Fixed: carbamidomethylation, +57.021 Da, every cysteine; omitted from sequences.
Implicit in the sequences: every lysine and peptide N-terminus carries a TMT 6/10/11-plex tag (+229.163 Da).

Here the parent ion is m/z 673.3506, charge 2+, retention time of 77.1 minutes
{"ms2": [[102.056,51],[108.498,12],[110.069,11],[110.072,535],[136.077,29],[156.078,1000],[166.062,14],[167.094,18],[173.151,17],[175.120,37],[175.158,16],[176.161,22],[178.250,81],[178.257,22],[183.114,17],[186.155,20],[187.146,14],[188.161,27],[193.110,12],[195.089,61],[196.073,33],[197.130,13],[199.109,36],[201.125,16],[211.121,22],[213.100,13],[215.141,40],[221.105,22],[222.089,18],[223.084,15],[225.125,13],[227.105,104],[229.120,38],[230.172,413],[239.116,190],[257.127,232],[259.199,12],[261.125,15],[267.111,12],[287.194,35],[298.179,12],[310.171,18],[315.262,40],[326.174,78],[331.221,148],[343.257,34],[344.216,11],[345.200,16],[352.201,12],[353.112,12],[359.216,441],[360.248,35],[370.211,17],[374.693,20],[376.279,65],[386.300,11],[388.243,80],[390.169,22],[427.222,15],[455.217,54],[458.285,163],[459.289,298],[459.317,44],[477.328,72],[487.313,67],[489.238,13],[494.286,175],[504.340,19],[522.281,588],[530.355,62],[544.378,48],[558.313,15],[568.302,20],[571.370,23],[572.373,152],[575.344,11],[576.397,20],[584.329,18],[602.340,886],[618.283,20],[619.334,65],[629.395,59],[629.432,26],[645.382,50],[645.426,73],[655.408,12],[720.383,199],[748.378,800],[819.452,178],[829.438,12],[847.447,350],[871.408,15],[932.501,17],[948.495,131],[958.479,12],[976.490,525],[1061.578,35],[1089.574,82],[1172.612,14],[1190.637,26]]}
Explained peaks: [(156.078, "y1 +H"), (257.127, "y2 +T"), (370.211, "y3 +L"), (359.216, "b1 +E"), (522.281, "b2 +Y"), (619.334, "b3 +P"), (748.378, "b4 +E"), (847.447, "b5 +V"), (976.490, "b6 +E"), (1089.574, "b7 +L"), (239.116, "y2-18"), (352.201, "y3-18"), (829.438, "b5-18"), (958.479, "b6-18"), (1172.612, "b8-18"), (331.221, "a1"), (494.286, "a2"), (720.383, "a4"), (819.452, "a5"), (948.495, "a6"), (1061.578, "a7"), (187.146, "internal-LT-28"), (197.130, "internal-LT-18"), (199.109, "internal-PE-28"), (201.125, "internal-EV-28"), (215.141, "internal-LT"), (227.105, "internal-PE"), (229.120, "internal-EV"), (261.125, "internal-YP"), (326.174, "internal-PEV"), (390.169, "internal-YPE"), (455.217, "internal-PEVE"), (489.238, "internal-YPEV"), (568.302, "internal-PEVEL"), (102.056, "immonium E"), (110.072, "immonium H"), (136.077, "immonium Y"), (230.172, "cleaved tag")]
Shortlist:
1. EYPEVELTH (very strong)
Modifications: only the fixed ones; Error: +7.6 ppm; Intensity explained: 68%; Bond coverage: 8 of 8; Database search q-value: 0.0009; Protein's organism: Desulfitobacterium hafniense

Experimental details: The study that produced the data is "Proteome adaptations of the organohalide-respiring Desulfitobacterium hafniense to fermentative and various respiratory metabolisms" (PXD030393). Species of origin: Desulfitobacterium hafniense DCB-2. The sample: strain: DCB-2; material: cells; extract: OFF-Gel peptide fraction; fraction: 01. Proteins were proteolysed with trypsin. The instrument in this experiment was Orbitrap Fusion Lumos; ions were fragmented by HCD.